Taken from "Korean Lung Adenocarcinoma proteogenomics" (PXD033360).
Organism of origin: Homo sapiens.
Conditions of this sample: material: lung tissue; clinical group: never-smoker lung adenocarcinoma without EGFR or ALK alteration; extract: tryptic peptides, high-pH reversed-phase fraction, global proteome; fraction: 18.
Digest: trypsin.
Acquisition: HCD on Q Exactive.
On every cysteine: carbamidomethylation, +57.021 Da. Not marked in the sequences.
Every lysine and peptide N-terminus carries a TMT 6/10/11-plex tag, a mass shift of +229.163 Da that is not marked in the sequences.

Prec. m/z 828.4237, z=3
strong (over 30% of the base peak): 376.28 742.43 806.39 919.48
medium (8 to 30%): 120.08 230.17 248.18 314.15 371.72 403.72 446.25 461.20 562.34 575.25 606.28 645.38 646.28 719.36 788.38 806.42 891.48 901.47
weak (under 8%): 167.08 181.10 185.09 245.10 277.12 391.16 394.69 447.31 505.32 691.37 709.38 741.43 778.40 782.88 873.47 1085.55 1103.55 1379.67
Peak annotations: 376.28: y1 +K; 505.32: y2 +E; 562.34: y3 +G; 709.38: y4 +M(ox); 806.42: y5 +P; 403.72: y5^2; 446.25: b2 +TD; 606.28: b3 +C; 719.36: b4 +L; 806.39: b5 +S; 919.48: b6 +L; 1103.55: b8 +PS; 1379.67: b10 +FE; 645.38: y4-64; 691.37: y4-18; 742.43: y5-64; 371.72: y5-64^2; 788.38: b5-18; 901.47: b6-18; 1085.55: b8-18; 778.40: a5; 891.48: a6; 167.08: int PS-18; 185.09: int PS; 245.10: int PM(ox); 277.12: int FE; 391.16: int FEN; 461.20: int PSFE; 575.25: int PSFEN; 646.28: int PSFENA; 120.08: F immonium; 230.17: intact tag
Interpretation: TDCLSLPSFENAIPM(ox)GEK - high, 99%
PTMs: oxidation on M15
Theoretical neutral mass: 2482.2489 Da
Precursor error: +0.1 ppm
Backbone bonds with an ion: 12 of 17
Source protein: Complement factor H (CFH, P08603)
Organism: Homo sapiens
Observed mass: 2482.249 Da
Order taken from the database: T1-D2, P7-S8, F9-E10, N11-I13